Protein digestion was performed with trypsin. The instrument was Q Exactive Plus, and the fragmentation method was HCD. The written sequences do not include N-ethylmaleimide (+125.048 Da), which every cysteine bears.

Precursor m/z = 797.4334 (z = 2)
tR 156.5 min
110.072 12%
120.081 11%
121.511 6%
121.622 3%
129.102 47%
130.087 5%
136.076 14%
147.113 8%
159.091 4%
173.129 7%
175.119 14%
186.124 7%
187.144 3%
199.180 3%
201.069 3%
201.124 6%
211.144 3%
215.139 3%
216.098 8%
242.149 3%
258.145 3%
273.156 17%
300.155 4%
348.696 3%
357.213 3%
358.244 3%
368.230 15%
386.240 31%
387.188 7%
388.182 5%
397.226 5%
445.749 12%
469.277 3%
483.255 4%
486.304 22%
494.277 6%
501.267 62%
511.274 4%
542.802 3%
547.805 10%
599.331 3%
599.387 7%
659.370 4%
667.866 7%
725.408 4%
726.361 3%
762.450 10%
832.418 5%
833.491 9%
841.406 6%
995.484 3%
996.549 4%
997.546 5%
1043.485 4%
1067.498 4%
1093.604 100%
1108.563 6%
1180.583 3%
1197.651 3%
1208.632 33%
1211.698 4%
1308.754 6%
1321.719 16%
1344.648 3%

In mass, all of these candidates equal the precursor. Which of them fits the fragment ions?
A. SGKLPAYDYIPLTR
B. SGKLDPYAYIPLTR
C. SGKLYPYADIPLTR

Candidate B, SGKLDPYAYIPLTR.

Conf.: 99%
Peak identities:
  136.076 Imm-Y
  175.119 y1
  186.124 internal GK
  187.144 internal LT-CO
  211.144 internal IP
  215.139 internal LT
  273.156 b3
  357.213 internal KLD
  358.244 a4
  368.230 b4-H2O
  386.240 b4
  469.277 y4-NH3
  483.255 b5-H2O
  486.304 y4
  501.267 b5
  599.387 y5
  725.408 y12++
  762.450 y6
  832.418 b8
  833.491 y7
  995.484 b9
  996.549 y8
  997.546 y8 13C
  1093.604 y9
  1108.563 b10
  1208.632 y10
  1321.719 y11
Likely co-fragmented peptide: LIRDICCLYDTTTNHAQR (3+), giving y4 511.274, y6 726.361, y9 1043.485, b7 1067.498, b8 1180.583